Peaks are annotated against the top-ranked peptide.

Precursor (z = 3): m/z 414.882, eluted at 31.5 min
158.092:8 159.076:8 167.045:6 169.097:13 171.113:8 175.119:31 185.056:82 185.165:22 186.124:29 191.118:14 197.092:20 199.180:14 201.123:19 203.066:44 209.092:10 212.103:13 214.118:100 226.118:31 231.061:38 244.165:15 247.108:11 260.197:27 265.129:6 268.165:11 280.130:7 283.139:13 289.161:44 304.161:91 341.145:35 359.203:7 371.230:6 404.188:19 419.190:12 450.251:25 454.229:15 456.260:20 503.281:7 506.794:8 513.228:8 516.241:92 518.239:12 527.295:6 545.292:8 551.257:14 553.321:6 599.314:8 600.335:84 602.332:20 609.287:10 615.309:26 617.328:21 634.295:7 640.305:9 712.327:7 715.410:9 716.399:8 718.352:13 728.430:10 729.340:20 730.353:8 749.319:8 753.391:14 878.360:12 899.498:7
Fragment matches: 260.197 y(2) | 503.281 y(4) | 600.335 y(5) | 728.430 y(6) | 899.498 y(8) | 450.251 y(8)++ | 506.794 y(9)++ | 231.061 b(2) | 203.066 a(2)
Peptide candidates:
1. DDLGNKPQDIK, probability 99%
PTMs: none
Calculated mass: 1241.6252 Da

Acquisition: Enzymatic digestion was performed using trypsin. Mass spectrometer used: Q Exactive.